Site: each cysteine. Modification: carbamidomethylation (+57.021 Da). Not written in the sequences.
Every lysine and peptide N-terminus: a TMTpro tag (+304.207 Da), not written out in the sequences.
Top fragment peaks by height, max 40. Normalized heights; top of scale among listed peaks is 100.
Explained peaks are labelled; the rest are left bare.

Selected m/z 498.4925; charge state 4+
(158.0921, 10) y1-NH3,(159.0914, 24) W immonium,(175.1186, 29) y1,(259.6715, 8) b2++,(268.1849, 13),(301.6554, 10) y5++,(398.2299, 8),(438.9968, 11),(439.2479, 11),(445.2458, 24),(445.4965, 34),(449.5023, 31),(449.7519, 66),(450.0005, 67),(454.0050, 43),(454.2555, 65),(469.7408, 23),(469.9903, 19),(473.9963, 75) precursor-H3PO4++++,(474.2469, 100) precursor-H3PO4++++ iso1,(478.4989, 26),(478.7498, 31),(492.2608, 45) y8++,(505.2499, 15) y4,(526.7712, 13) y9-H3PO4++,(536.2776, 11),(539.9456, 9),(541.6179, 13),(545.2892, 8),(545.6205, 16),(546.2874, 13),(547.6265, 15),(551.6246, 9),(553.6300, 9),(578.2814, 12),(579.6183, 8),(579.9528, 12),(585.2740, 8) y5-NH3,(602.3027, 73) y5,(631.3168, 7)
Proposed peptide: GRS[Phospho]RS[Phospho]PQRPGWSR
How sure: secure
Next best: nothing close
Modifications: phosphorylation on S3 and phosphorylation on S5
Calculated monoisotopic mass: 1989.9372 Da
Error: +1.8 ppm
Share of listed intensity explained: 40%
Bond coverage: 5 of 12
Species: Homo sapiens
Precursor neutral mass: 1989.941 Da

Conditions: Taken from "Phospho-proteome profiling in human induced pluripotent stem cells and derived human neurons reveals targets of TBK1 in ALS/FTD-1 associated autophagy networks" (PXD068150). Organism of origin: Homo sapiens. The sample: method: TMTpro 18-plex, Orbitrap HCD MS2. Digestion of the proteins employed trypsin. Which fragmentation method? HCD.